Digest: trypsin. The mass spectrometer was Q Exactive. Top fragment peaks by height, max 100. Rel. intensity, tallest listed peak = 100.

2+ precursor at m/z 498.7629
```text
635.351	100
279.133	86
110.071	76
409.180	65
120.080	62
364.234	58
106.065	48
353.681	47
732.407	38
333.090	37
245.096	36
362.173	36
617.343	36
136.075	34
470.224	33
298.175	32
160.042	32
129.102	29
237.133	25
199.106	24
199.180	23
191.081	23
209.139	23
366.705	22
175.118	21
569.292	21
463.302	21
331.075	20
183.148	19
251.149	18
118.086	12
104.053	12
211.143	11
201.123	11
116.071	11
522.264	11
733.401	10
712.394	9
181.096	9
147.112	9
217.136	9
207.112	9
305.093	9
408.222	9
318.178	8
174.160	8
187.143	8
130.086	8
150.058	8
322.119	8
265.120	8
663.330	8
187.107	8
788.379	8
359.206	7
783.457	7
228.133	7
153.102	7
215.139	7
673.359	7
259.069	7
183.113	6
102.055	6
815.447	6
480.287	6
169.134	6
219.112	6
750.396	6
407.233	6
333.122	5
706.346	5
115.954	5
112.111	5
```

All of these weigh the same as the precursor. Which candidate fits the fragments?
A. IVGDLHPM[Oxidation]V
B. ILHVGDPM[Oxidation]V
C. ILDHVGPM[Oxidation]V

Final answer: B, ILHVGDPM[Oxidation]V. A count of matched b and y ions gives 7 for A, 9 for B and 7 for C.

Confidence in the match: 95%
Ion assignments: b6 at 635.35, immonium H at 110.07, internal-HVGD at 409.18, b3 at 364.23, b7 at 732.41, y3 at 362.17, b6-H2O at 617.34, y5-CH4SO at 470.22, y3-CH4SO at 298.18, a2 at 199.18, b7++ at 366.71, y6-CH4SO at 569.29, b4 at 463.30, y1 at 118.09, immonium M at 104.05, y2-CH4SO at 201.12, b6++ at 318.18, y2 at 265.12, y7-CH4SO at 706.35